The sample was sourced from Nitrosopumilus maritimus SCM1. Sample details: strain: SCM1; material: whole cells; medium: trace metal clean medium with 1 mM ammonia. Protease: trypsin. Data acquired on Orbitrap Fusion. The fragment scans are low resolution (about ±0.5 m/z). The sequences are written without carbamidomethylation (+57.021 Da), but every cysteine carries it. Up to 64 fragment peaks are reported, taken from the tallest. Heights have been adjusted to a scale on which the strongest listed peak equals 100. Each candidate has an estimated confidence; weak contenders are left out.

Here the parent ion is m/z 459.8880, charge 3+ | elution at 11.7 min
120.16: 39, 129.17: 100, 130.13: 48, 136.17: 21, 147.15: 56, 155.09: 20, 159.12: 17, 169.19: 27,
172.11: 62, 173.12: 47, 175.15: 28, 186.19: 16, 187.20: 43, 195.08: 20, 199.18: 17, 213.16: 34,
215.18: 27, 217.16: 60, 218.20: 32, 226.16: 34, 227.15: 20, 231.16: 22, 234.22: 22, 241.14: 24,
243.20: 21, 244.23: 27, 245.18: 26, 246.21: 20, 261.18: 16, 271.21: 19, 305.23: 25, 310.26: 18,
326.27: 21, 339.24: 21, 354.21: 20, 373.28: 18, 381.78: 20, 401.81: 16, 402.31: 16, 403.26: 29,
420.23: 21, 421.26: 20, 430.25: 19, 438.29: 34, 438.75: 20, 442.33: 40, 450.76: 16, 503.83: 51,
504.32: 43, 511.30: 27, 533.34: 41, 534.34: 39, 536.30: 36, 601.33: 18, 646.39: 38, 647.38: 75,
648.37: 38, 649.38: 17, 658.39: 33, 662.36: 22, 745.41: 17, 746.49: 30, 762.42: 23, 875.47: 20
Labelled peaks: 147.15 (y1) | 261.18 (y2) | 511.30 (y4) | 217.16 (y5+++) | 762.42 (y6) | 381.78 (y6++) | 875.47 (y7) | 438.29 (y7++) | 503.83 (y8++) | 129.17 (y1-H2O) | 241.14 (b2-H2O) | 354.21 (b3-H2O) | 231.16 (a2) | 136.17 (Imm-Y)
Candidate peptides: {"EEIMLNHSYNK": "99%"}
Molecular formula: C59H92N16O20S
Calculated monoisotopic mass: 1376.6395 Da
Share of listed intensity explained: 26%
Bond coverage: 7 of 10
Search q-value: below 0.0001
Observed mass: 1376.642 Da